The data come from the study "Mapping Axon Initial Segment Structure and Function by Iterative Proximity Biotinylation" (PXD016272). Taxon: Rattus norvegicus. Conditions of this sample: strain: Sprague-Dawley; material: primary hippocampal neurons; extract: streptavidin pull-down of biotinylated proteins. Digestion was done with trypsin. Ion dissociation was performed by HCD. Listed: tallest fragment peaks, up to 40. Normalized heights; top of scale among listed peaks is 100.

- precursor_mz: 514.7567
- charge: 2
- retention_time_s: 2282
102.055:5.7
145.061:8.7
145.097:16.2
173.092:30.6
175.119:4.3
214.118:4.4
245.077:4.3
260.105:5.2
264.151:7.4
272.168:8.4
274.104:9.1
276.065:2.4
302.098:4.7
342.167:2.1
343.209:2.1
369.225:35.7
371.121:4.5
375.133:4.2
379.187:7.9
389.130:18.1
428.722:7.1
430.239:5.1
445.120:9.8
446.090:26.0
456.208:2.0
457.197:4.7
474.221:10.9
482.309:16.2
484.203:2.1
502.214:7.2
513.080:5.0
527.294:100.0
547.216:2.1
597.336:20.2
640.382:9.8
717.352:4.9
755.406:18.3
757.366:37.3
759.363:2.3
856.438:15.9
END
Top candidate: SGEDLPSAPR
Probability: 99%
Modified residues: none; Molecular formula: C42H69N13O17; Precursor mass error: +5.3 ppm; Matched intensity: 45%; Bond coverage: 7 of 9; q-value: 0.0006; From protein: Neurofascin (Nfasc, P97685); Protein's organism: Rattus norvegicus; Peptide ends: one end was not made by the enzyme; Order not fixed by the main ion series: S1-G2, A8-P9
What each peak is: Imm-E 102.055 | b2 145.061 | y1 175.119 | ED internal 245.077 | y5++ 264.151 | b3 274.104 | GED internal 302.098 | y3 343.209 | b4-H2O 371.121 | b4 389.130 | y4 430.239 | a5 474.221 | b5-H2O 484.203 | b5 502.214 | y5 527.294 | y6 640.382 | y7 755.406